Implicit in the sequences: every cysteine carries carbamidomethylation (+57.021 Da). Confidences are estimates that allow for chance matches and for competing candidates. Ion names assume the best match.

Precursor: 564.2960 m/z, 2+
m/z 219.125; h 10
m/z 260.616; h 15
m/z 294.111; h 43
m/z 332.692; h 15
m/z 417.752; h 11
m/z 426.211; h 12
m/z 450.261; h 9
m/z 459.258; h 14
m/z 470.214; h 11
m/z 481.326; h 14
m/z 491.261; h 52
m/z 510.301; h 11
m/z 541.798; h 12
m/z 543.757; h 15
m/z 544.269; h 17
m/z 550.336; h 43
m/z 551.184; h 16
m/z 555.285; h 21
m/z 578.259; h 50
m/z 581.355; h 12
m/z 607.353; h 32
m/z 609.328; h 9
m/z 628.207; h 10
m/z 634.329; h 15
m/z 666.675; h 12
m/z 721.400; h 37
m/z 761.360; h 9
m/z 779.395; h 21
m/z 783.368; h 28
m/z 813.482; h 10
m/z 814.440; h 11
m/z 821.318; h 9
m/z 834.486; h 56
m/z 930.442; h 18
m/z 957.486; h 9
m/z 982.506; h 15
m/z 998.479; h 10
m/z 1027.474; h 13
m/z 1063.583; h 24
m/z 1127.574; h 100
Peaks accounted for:
* 219.125 = b2-H2O+
* 294.111 = y3+
* 332.692 = b7++
* 417.752 = b9++
* 491.261 = b10++
* 550.336 = b5+
* 555.285 = p-H2O++
* 578.259 = y7+
* 607.353 = b6+
* 721.400 = b8+
* 834.486 = b9+
Potential peptides:
- HVTVIGGGLM[+15.9949]GA, very strong
Calculated monoisotopic mass: 1126.5805 Da; Matched intensity: 44%; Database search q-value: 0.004; Source protein: Hydroxyacyl-coenzyme A dehydrogenase, mitochondrial (Hadh, Q61425); Taxon: Mus musculus; Measured neutral mass: 1126.577 Da; Peptide ends: one end was not made by the enzyme; Order not fixed by the main ion series: H1-I5, G11-A12

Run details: Sample from Mus musculus. Peptides were produced with trypsin as the protease. Mass spectrometer: timsTOF Pro. Charge deconvolution was applied to those fragments whose charge was readable.